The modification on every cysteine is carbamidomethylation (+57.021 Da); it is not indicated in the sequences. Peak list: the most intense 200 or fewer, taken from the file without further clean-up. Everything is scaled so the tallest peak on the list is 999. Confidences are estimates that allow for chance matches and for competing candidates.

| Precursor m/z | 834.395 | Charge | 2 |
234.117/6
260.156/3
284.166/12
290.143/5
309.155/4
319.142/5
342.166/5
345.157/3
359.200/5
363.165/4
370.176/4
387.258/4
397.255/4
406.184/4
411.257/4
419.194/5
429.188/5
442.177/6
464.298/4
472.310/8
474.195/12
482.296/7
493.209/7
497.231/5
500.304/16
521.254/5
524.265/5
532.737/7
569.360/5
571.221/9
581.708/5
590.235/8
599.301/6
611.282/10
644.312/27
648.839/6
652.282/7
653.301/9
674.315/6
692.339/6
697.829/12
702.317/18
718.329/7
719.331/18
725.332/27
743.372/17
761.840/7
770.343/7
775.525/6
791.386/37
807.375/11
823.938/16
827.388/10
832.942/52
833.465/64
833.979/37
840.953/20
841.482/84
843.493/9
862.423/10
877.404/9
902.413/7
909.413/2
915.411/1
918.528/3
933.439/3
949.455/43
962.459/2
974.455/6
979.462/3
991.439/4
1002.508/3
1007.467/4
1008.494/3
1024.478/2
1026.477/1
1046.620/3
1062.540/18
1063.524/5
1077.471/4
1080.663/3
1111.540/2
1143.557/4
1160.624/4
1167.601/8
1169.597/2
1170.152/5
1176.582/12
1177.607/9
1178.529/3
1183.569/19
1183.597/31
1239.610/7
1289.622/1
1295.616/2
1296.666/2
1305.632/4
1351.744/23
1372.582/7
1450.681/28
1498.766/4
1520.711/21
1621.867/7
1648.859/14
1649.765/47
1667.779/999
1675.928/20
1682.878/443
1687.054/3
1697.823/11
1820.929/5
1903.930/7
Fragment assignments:
ion	m/z
y3+ +LHK	397.26
y5+ +SC	644.31
y6+ +F	791.39
y7+ +A	862.42
y8+ +S	949.46
y9+ +L	1062.54
y10+ +N	1176.58
y11+ +E	1305.63
y14+ +AGS	1520.71
b4+	363.17
b7+ +ENL	719.33
b9+ +SA	877.40
b10+ +F	1024.48
b4-H2O+	345.16
b5-H2O+	474.20
precursor+	1667.78
ID: FAGSENLSAFSCLHK, probability 0.90
Modifications: only the fixed ones | Chemical formula: C73H110N20O23S | Explained intensity: 47% | Cleavages seen: 9 of 14 | Protein match: Anaphase-promoting complex subunit 1 (Anapc1, P53995) | Location: 1476-1490 | Taxon: Mus musculus | Precursor neutral mass: 1666.775 Da | Stretches of unproven order: A2-S4, S11-C12, L13-K15

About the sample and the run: Sample from Mus musculus. Proteolysis was carried out with trypsin. Acquired on timsTOF Pro 2. Charge deconvolution was applied to those fragments whose charge was readable.